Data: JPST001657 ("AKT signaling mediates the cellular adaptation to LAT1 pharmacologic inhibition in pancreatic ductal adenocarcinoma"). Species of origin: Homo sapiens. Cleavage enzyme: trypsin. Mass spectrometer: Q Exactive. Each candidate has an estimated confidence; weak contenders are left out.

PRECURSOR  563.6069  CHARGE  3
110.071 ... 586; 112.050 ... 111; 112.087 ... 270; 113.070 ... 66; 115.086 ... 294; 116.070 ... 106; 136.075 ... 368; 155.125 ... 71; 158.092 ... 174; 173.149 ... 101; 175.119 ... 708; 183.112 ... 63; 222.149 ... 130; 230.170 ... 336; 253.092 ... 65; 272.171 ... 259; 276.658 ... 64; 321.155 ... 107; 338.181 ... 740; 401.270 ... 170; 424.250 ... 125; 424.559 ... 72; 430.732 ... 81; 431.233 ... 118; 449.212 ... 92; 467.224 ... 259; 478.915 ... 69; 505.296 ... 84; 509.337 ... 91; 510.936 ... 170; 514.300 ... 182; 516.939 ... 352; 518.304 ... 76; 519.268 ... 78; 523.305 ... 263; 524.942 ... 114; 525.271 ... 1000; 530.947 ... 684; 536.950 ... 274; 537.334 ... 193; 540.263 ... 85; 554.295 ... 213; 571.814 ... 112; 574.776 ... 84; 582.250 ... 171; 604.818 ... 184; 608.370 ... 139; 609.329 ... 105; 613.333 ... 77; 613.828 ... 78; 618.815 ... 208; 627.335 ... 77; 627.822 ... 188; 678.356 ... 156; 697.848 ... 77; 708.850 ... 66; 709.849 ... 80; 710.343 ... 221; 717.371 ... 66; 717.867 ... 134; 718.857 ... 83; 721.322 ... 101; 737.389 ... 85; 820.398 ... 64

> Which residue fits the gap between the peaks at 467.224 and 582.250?
The interval measures 115.026 and matches aspartate (D), residue mass 115.027.

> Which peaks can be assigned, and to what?
y1+ (175.119) | y2+ (338.181) | y3+ (467.224) | y4+ (582.250) | y9++ (540.263) | b2++ (222.149) | y1-NH3+ (158.092) | y2-NH3+ (321.155) | y3-H2O+ (449.212) | y5-NH3+ (721.322) | y6-NH3+ (820.398) | y10-H3PO4++ (574.776) | b8-H3PO4++ (505.296) | b10-H3PO4++ (627.335) | prec-H3PO4+++ (530.947) | R-NH3 immonium (112.087) | Y immonium (136.075) | intact tag (230.170)

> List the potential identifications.
#1 (+229.16)-GRS(+79.97)GGQVRDEYR (confidence 0.99)

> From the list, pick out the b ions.
b2.

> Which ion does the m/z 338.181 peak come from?
The ion observed at m/z 338.181 is y2+. It represents the last 2 residues (YR), charge 1+.

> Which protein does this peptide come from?
Nuclear cap-binding protein subunit 2 (NCBP2, P52298), residues 128 to 139.

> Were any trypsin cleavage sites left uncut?
The number of missed sites is 2: after R2 and R8.